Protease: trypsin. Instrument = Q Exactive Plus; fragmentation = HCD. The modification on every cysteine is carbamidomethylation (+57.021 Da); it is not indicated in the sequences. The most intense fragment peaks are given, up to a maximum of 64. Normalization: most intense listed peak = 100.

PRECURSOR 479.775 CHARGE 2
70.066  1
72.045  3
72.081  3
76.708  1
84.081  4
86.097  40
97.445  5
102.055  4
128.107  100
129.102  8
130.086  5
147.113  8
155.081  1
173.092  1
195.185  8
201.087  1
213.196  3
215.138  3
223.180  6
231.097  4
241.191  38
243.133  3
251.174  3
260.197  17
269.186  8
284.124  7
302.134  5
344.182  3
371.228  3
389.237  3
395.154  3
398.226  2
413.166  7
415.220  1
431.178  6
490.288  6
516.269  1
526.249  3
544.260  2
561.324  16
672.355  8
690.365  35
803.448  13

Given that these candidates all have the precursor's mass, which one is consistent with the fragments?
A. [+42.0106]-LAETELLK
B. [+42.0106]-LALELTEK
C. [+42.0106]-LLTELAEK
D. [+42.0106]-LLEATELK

D
Matched fragment ions of the b and y series: 3 for A, 3 for B, 4 for C and 9 for D.

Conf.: 85%
Identified fragments: imm(K-17) = 84.081, imm(L/I) = 86.097, imm(E) = 102.055, a1 = 128.107, y1-18 = 129.102, y1-17 = 130.086, y1 = 147.113, internal AT-18 = 155.081, internal AT = 173.092, internal EA = 201.087, internal LE-28 = 215.138, internal TE = 231.097, a2 = 241.191, internal LE = 243.133, b2-18 = 251.174, y2 = 260.197, b2 = 269.186, internal EAT-18 = 284.124, internal EAT = 302.134, internal TEL = 344.182, y3-18 = 371.228, y3 = 389.237, b3 = 398.226, internal LEAT = 415.220, internal EATE = 431.178, y4 = 490.288, y5 = 561.324, y6-18 = 672.355, y6 = 690.365, y7 = 803.448